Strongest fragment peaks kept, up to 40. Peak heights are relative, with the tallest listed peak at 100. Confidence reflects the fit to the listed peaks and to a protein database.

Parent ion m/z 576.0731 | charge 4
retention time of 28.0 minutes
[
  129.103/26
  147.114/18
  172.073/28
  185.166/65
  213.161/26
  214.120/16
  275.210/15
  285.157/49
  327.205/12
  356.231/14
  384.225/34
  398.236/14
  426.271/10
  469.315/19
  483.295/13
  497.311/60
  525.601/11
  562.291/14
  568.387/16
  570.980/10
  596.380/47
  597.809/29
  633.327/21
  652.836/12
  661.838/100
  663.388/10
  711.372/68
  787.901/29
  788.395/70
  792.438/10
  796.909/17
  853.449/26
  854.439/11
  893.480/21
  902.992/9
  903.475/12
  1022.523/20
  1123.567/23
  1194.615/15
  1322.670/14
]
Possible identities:
1. QAILADYRAQGENIKAAIIDK [about even, 60%]
Measured neutral mass: 2300.263 Da
Labelled peaks:
m/z 129.103: y(1)-H2O
m/z 147.114: y(1)
m/z 426.271: b(4)
m/z 469.315: a(5)
m/z 497.311: b(5)
m/z 902.992: y(16)^2+

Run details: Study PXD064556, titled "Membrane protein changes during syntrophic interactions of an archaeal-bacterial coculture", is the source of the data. Organisms in this study: Nitratidesulfovibrio vulgaris str. Hildenborough and Methanococcus maripaludis S2. Conditions of this sample: material: whole cells; medium: CCMA medium, anaerobic, 37 °C; time: stationary phase. Protease for the digest: trypsin. Instrument = Orbitrap Exploris 480; fragmentation = HCD.